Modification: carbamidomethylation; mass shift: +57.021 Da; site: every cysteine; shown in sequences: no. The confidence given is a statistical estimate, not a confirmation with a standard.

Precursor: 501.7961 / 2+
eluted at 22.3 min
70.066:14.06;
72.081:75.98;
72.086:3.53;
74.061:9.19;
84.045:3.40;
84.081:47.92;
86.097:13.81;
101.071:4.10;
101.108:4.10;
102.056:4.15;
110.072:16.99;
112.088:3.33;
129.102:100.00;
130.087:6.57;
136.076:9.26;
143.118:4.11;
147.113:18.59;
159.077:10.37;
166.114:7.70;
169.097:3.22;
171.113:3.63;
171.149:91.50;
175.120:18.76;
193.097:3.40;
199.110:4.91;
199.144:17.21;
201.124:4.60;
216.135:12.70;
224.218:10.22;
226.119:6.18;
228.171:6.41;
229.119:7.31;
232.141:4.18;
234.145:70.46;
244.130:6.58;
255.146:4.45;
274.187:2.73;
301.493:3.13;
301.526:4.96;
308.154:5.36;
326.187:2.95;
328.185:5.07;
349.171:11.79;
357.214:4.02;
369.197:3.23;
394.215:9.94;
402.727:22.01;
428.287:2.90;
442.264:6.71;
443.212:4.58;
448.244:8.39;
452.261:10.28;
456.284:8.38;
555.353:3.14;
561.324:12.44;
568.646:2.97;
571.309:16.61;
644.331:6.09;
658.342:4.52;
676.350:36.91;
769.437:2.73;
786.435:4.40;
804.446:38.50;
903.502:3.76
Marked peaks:
| m/z | ion |
|---|---|
| 72.081 | V immonium |
| 84.081 | K-NH3 immonium |
| 86.097 | L/I immonium |
| 101.108 | K immonium |
| 129.102 | y1-H2O |
| 130.087 | y1-NH3 |
| 147.113 | y1 |
| 171.149 | a2 |
| 199.144 | b2 |
| 201.124 | int DL-CO |
| 216.135 | y2-H2O |
| 228.171 | int VK |
| 229.119 | int DL |
| 234.145 | y2 |
| 244.130 | int KD |
| 328.185 | int DLV |
| 349.171 | y3 |
| 357.214 | int KDL |
| 394.215 | y7-NH3^2+ |
| 402.727 | y7^2+ |
| 442.264 | b4 |
| 443.212 | int DLVD |
| 448.244 | y4 |
| 452.261 | y8^2+ |
| 456.284 | int VKDL |
| 555.353 | b5 |
| 561.324 | y5 |
| 658.342 | y6-H2O |
| 676.350 | y6 |
| 786.435 | y7-H2O |
| 804.446 | y7 |
Possible peptides:
1. VVKDLVDSK | 99%
Mods: none
Chemical formula: C44H79N11O15
Monoisotopic mass: 1001.5757 Da
Explained intensity: 77%
Bonds covered: 8 of 8
From protein: Extracellular solute-binding protein (OGH68_28780, A0ABY6IGM8)
Protein positions: 235-243
Taxon: Streptomyces peucetius
Order not fixed by the main ion series: none

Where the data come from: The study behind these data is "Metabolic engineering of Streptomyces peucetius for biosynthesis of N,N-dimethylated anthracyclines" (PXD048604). Species of origin: Streptomyces peucetius subsp. caesius. Peptides were generated by digestion with trypsin. For these measurements the instrument was Q Exactive HF and fragmentation was done by HCD.